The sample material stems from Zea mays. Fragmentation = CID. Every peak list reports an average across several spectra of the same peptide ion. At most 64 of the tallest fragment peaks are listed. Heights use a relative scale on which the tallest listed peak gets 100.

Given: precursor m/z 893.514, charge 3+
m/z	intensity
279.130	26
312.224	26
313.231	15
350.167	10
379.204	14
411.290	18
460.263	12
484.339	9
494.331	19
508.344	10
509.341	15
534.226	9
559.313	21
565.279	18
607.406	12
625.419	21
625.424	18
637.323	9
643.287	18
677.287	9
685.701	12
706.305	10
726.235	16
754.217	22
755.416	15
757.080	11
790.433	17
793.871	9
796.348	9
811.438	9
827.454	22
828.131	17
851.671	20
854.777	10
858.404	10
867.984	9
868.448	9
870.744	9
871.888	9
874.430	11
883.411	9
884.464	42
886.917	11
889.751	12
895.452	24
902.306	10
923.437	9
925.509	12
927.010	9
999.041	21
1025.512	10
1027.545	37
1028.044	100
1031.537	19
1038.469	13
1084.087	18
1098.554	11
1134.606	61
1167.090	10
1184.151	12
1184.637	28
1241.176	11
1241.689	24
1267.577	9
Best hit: VVLVTLGFDLNVNHPYKPLVEAIK
Match probability: 0.90
Formula: C127H204N30O33; Theoretical neutral mass: 2677.5207 Da; Order not shown by the fragments: N11-V20, E21-K24
Labelled peaks: 1134.606 y20++, 1027.545 y18++, 1184.637 y21++ isotope, 312.224 b3, 827.454 y22+++, 999.041 y17++, 494.331 b5-H2O, 625.424 b6, 411.290 b4, 1084.087 y19++, 607.406 b6-H2O, 1184.151 y21++, 925.509 y16++, 460.263 y4, 867.984 y15++, 811.438 y14++